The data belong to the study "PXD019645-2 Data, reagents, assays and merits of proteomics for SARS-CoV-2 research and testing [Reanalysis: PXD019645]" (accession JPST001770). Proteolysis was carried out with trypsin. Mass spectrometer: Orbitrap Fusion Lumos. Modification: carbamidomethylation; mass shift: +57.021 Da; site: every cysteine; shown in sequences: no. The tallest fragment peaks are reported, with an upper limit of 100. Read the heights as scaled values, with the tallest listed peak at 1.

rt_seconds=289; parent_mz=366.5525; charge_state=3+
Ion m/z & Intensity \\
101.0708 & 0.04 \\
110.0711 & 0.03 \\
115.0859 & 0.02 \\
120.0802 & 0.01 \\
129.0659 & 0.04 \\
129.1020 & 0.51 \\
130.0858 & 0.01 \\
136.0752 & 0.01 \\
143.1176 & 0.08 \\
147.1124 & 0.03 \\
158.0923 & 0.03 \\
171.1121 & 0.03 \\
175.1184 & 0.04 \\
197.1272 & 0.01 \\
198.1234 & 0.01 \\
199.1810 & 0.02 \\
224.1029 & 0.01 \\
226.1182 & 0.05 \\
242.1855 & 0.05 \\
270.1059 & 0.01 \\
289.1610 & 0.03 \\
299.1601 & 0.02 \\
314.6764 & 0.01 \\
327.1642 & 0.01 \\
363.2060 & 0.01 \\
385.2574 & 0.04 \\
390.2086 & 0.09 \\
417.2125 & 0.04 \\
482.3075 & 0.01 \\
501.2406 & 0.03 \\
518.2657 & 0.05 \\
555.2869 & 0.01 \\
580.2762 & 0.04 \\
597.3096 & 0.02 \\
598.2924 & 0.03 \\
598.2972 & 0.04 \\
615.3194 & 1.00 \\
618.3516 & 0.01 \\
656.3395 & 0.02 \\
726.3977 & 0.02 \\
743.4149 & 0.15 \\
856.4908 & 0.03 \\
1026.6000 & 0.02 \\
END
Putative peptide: AGLLKPQTGGR
Chance of being right: 99%
PTMs: none
Chemical formula: C47H84N16O14
Calculated monoisotopic mass: 1096.6353 Da
Error: +0.3 ppm
Share of listed intensity explained: 67%
Backbone bonds with an ion: 9 of 10
Stretches of unproven order: none
Peak annotations: y6 at 615.32, y7 at 743.41, y4 at 390.21, int. GL-CO at 143.12, int. LK at 242.19, y5 at 518.27, int. PQ at 226.12, y1 at 175.12, b2 at 129.07, a2 at 101.07, y1-NH3 at 158.09, int. GL at 171.11, y6-NH3 at 598.29, y8 at 856.49, y5-NH3 at 501.24, y3 at 289.16, y6-H2O at 597.31, y10 at 1026.60, y6-H2O++ at 299.16, int. PQ-CO at 198.12, int. PQT at 327.16, y7-H2O++ at 363.21